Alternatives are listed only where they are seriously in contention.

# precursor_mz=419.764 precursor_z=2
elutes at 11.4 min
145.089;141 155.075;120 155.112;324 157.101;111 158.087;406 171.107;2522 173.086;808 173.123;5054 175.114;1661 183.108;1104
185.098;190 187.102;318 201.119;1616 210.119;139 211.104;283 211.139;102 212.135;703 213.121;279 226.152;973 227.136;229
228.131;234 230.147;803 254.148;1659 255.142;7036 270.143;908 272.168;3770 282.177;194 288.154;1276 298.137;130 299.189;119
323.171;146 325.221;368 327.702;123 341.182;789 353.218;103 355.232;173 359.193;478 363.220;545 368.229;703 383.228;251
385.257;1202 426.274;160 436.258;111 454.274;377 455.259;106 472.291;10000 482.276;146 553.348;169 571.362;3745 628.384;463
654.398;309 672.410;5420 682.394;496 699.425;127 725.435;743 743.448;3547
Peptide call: TIAPALPR, 80%; or KVEPLPR, 10%
The fragments do not clearly separate these candidates.
Marked peaks (top candidate): [(175.114, "y1"), (272.168, "y2"), (385.257, "y3"), (553.348, "y5"), (383.228, "b4"), (454.274, "b5"), (158.087, "y1-NH3"), (255.142, "y2-NH3"), (368.229, "y3-NH3"), (436.258, "b5-H2O"), (355.232, "a4"), (426.274, "a5"), (282.177, "internal-IAP"), (353.218, "internal-IAPA")]

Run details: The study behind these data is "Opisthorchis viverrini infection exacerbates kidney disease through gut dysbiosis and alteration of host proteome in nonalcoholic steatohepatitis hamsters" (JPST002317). The study asks how a high-fat high-fructose (HFF) diet combined with Opisthorchis viverrini liver fluke infection affects kidney disease through gut microbiome and host proteome changes in hamsters. Hamsters were fed a normal or HFF diet, with or without O. viverrini infection, for three months. Host proteins in feces were profiled by label-free LC-MS/MS, with three injections per sample. The peptides come from proteins digested with trypsin.